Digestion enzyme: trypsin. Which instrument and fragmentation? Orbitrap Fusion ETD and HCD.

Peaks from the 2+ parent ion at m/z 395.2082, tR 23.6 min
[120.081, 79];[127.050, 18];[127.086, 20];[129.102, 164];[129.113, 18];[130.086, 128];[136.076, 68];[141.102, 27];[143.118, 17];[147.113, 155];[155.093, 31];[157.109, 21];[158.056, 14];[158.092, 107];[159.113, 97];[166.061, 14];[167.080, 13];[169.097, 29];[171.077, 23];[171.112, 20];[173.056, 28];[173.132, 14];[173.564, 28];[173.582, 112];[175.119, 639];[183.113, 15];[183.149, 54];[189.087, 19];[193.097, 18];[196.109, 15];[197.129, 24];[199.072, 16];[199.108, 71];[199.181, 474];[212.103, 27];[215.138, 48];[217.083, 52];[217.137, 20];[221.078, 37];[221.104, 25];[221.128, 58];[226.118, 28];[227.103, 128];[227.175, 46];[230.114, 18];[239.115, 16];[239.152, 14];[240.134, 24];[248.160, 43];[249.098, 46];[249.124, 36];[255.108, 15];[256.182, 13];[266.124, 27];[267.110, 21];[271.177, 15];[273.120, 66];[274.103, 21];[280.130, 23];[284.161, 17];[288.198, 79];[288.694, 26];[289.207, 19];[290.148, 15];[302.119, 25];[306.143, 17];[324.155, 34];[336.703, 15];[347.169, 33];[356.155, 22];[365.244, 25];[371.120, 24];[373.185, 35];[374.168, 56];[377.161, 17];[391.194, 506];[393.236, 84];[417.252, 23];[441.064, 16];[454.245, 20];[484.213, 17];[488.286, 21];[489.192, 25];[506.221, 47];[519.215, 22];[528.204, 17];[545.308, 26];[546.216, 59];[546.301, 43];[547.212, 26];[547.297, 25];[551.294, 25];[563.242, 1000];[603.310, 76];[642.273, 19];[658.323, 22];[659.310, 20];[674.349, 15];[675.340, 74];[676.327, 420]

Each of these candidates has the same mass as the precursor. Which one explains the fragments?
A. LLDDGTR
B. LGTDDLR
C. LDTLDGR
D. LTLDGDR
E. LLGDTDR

Choose E, LLGDTDR. Matched fragment ions of the b and y series: 4 for A, 4 for B, 3 for C, 5 for D and 7 for E.

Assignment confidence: almost certain
Marked peaks: 129.113 is immonium R, 143.118 is internal LG-CO, 157.109 is y1-H2O, 158.092 is y1-NH3, 171.112 is internal LG, 173.056 is internal GD, 175.119 is y1, 189.087 is internal DT-CO, 199.072 is internal DT-H2O, 199.181 is a2, 217.083 is internal DT, 227.175 is b2, 273.120 is y2-NH3, 274.103 is internal GDT, 290.148 is y2, 373.185 is y3-H2O, 374.168 is y3-NH3, 391.194 is y3, 489.192 is y4-NH3, 506.221 is y4, 546.216 is y5-NH3, 563.242 is y5, 676.327 is y6